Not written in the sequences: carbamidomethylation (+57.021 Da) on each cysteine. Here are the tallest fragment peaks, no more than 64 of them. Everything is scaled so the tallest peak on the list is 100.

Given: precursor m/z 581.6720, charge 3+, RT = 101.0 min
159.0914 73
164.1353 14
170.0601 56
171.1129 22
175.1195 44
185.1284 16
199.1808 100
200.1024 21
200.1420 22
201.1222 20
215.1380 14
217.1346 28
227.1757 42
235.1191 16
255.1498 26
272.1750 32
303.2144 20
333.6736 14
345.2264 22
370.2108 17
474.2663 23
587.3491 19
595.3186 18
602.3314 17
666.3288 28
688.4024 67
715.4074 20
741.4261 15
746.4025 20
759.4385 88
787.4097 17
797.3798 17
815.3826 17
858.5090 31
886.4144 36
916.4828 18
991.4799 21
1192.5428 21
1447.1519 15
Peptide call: LIVATSTAQVATLEGIR 0.99
Modified residues: none
Calculated mass: 1741.9938 Da
Intensity explained: 47%
Cleavages seen: 8 of 16
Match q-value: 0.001
Observed mass: 1741.994 Da
Stretches of unproven order: V3-Q9, G15-I16
Annotated peaks:
175.1195,y1 +R
345.2264,y3 +GI
474.2663,y4 +E
587.3491,y5 +L
688.4024,y6 +T
759.4385,y7 +A
858.5090,y8 +V
227.1757,b2 +LI
741.4261,y7-18
199.1808,a2
171.1129,int VA
200.1024,int AQ
215.1380,int TL
370.2108,int AQVA

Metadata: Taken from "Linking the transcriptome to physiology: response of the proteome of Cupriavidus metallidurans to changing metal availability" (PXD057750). The sample was taken from Cupriavidus metallidurans CH34. Cupriavidus metallidurans CH34 and its plasmid-free derivative AE104 were challenged with a toxic metal mix or starved of metals with EDTA and compared with untreated controls. Label-free bottom-up proteomics measured the proteome changes after 3 hours (1.5 cell duplications), in soluble and membrane fractions. Sample conditions: medium: Tris-buffered mineral salt medium with sodium gluconate. The peptides result from digestion with trypsin. Acquisition details: instrument Orbitrap Exploris 480, fragmentation HCD.